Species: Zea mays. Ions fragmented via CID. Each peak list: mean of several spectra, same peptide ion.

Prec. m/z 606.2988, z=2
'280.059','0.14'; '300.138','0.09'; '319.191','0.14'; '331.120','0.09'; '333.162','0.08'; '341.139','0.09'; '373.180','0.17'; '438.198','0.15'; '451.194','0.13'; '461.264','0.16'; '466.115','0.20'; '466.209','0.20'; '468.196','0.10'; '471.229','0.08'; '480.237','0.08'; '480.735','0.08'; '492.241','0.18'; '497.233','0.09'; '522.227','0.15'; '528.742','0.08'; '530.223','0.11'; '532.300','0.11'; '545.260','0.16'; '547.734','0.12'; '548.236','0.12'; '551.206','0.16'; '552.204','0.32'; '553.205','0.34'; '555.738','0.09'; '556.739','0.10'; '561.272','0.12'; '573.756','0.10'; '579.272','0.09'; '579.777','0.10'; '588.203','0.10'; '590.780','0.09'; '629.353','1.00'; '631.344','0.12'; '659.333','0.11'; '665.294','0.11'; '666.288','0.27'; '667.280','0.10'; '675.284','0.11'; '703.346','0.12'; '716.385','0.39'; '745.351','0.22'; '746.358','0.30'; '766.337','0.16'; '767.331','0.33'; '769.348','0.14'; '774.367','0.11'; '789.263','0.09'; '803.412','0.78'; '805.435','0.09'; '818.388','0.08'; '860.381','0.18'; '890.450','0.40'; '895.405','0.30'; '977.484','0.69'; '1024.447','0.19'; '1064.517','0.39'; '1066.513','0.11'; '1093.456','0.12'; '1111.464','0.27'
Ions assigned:
mz,ion
319.191,y3+
461.264,y5+
480.237,y11-H2O++
480.735,y11-NH3++
532.300,y6+
629.353,y7+
716.385,y8+
803.412,y9+
890.450,y10+
977.484,y11+
1064.517,y12+
Best hit: FSSSSSPAAAATK
Confidence: confident
Theoretical neutral mass: 1210.5830 Da | Order not shown by the fragments: A11-K13